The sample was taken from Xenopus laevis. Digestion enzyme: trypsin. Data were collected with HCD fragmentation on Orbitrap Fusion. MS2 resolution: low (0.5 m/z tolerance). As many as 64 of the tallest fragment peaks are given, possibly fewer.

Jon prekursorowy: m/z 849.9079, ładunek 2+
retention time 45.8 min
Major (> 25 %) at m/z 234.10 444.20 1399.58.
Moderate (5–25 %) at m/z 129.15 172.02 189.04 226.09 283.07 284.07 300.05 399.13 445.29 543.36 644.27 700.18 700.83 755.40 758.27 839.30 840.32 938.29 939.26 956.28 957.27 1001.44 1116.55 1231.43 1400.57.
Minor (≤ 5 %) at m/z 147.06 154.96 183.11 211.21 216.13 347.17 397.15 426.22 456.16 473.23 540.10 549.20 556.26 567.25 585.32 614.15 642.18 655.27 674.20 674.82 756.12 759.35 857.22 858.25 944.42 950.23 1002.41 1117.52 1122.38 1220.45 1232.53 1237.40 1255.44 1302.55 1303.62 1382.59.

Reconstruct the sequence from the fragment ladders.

The 2+ precursor ion, m/z 849.9079, has neutral mass 1697.801 Da.

Beginning at water plus a proton (19.018), read the y ions from the C-terminus:
y1 147.06: +128.04 = K/Q
y2 234.10: +87.04 = S
y3 347.17: +113.07 = L/I
y4 444.20: +97.03 = P
y5 543.36: +99.16 = V
y6 644.27: +100.91 = T
y7 758.27: +114.00 = N
y8 944.42: +186.15 = W
y9 1001.44: +57.02 = G
y10 1116.55: +115.11 = D
y11 1231.43: +114.88 = D
y12 1302.55: +71.12 = A
y13 1399.58: +97.03 = P
Spacing between the final y ion and MH+: 299.23 = tentatively L/I + W, order unknown

In the b series, reading runs from the N-terminus and begins at a proton (1.007):
b2 172.02: +171.01 = tentatively G + N, order unknown
b3 300.05: +128.03 = K/Q
b4 397.15: +97.10 = P
b ion 1255.44: +858.29 = a stretch of undetermined residues

From these steps alone: <gap 171.01>(K/Q)PADDGWNTVPLS(K/Q). Leu and Ile weigh the same, so both are written L.

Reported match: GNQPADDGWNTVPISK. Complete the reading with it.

GN accounts for the 171.01 gap (calc. 171.064).
Peptide mass: 1697.801 Da (calculated).

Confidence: confident, 99%
Peak identities: 147.06 (y1); 234.10 (y2); 347.17 (y3); 444.20 (y4); 543.36 (y5); 644.27 (y6); 758.27 (y7); 944.42 (y8); 1001.44 (y9); 1116.55 (y10); 1231.43 (y11); 1302.55 (y12); 1399.58 (y13); 700.83 (y13 2+); 172.02 (b2); 300.05 (b3); 397.15 (b4); 1255.44 (b12); 216.13 (y2-H2O); 426.22 (y4-H2O); 1382.59 (y13-NH3); 154.96 (b2-NH3); 283.07 (b3-NH3); 1237.40 (b12-H2O); 755.40 (y14-H2O 2+ or b8); 445.29 (y4 iso1); 759.35 (y7 iso1); 1002.41 (y9 iso1); 1117.52 (y10 iso1); 1232.53 (y11 iso1); 1303.62 (y12 iso1); 1400.57 (y13 iso1)